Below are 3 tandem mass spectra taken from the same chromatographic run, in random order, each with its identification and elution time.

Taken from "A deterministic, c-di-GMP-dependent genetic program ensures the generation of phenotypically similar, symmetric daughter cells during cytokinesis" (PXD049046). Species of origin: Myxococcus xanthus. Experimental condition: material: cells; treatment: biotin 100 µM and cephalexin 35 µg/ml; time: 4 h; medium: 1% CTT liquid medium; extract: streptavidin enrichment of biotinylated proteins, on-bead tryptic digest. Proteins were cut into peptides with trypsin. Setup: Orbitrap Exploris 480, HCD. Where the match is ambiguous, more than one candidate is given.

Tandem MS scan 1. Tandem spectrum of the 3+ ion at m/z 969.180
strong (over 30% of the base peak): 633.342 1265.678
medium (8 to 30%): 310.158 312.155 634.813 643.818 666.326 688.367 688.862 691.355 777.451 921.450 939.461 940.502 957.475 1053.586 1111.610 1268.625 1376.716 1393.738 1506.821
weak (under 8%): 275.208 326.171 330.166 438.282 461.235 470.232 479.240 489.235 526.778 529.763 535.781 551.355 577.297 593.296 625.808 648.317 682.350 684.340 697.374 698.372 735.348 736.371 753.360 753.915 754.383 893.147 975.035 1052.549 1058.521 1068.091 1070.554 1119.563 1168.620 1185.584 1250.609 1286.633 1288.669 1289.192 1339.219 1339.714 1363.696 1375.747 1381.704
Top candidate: EVTK[Biotin]SSVLDTILQPDLYPELYKK
Match confidence: fairly confident
Runners-up: none found
Fragment assignments: 275.208 [y2] | 551.355 [y4] | 777.451 [y6] | 1168.620 [y9] | 1265.678 [y10] | 633.342 [y10 2+] | 1393.738 [y11] | 697.374 [y11 2+] | 1506.821 [y12] | 753.915 [y12 2+] | 975.035 [y16 2+] | 1068.091 [y18 2+] | 1111.610 [y19 2+] | 1339.219 [y21 2+] | 893.147 [y21 3+] | 330.166 [b3] | 684.340 [b4] | 957.475 [b7] | 479.240 [b7 2+] | 1070.554 [b8] | 535.781 [b8 2+] | 1185.584 [b9] | 593.296 [b9 2+] | 1286.633 [b10] | 643.818 [b10 2+] | 1376.716 [y11-NH3] | 688.367 [y11-H2O 2+] | 688.862 [y11-NH3 2+] | 312.155 [b3-H2O] | 666.326 [b4-H2O] | 753.360 [b5-H2O] | 939.461 [b7-H2O] | 470.232 [b7-H2O 2+] | 1052.549 [b8-H2O] | 526.778 [b8-H2O 2+] | 1268.625 [b10-H2O] | 634.813 [b10-H2O 2+] | 1381.704 [b11-H2O] | 691.355 [b11-H2O 2+] | 326.171 [int. PDL] | 489.235 [int. PDLY] | 1339.714 [y21 2+ M+1]
Retention time: 40.9 min

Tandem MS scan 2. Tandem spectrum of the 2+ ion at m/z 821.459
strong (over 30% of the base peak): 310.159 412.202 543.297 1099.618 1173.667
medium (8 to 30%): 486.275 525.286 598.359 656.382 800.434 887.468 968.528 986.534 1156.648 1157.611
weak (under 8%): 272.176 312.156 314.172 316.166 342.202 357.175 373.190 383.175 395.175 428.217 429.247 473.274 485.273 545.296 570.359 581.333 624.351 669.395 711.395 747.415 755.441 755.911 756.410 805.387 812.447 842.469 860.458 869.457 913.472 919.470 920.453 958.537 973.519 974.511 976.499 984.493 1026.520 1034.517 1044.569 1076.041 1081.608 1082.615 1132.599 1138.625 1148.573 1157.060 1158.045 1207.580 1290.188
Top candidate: KLNEIAMSVIGK[Biotin]I
Match confidence: fairly confident
Runners-up: none found
Fragment assignments: 486.275 [y2] | 543.297 [y3] | 656.382 [y4] | 973.519 [y7] | 1044.569 [y8] | 485.273 [b4] | 598.359 [b5] | 669.395 [b6] | 800.434 [b7] | 887.468 [b8] | 986.534 [b9] | 1099.618 [b10] | 1156.648 [b11] | 755.911 [b12 2+] | 525.286 [y3-H2O] | 581.333 [b5-NH3] | 869.457 [b8-H2O] | 968.528 [b9-H2O] | 1081.608 [b10-H2O] | 1138.625 [b11-H2O] | 570.359 [a5] | 958.537 [a9] | 812.447 [precursor-H2O 2+] | 314.172 [int. EIA] | 357.175 [int. LNE] | 412.202 [int. GK[Biotin]] | 428.217 [int. NEIA] | 624.351 [int. VIGK[Biotin]] | 1082.615 [b10-H2O M+1]
Retention time: 39.0 min

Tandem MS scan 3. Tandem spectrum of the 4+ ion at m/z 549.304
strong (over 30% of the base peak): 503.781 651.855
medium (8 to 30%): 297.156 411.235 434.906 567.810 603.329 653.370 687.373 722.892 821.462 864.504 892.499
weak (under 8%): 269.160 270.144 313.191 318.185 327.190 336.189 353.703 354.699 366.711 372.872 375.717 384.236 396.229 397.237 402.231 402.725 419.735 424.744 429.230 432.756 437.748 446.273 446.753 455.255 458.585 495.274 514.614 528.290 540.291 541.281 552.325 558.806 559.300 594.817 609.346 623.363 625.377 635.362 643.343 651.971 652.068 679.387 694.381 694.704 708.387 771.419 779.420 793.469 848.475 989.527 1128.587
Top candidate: LNRPATPAAPAQPAGPRPNAAR
Match confidence: confident
Runners-up: none found
Fragment assignments: 528.290 [y5] | 419.735 [y8 2+] | 455.255 [y9 2+] | 503.781 [y10 2+] | 336.189 [y10 3+] | 567.810 [y11 2+] | 603.329 [y12 2+] | 651.855 [y13 2+] | 434.906 [y13 3+] | 687.373 [y14 2+] | 458.585 [y14 3+] | 722.892 [y15 2+] | 771.419 [y16 2+] | 514.614 [y16 3+] | 694.381 [y21 3+] | 384.236 [b3] | 552.325 [b5] | 653.370 [b6] | 327.190 [b6 2+] | 375.717 [b7 2+] | 821.462 [b8] | 411.235 [b8 2+] | 892.499 [b9] | 446.753 [b9 2+] | 989.527 [y10-NH3] | 559.300 [y11-NH3 2+] | 635.362 [b6-H2O] | 318.185 [b6-H2O 2+] | 366.711 [b7-H2O 2+] | 402.231 [b8-H2O 2+] | 402.725 [b8-NH3 2+] | 437.748 [b9-H2O 2+] | 625.377 [a6] | 793.469 [a8] | 864.504 [a9] | 270.144 [int. PAT] | 297.156 [int. PAQ]
Retention time: 12.9 min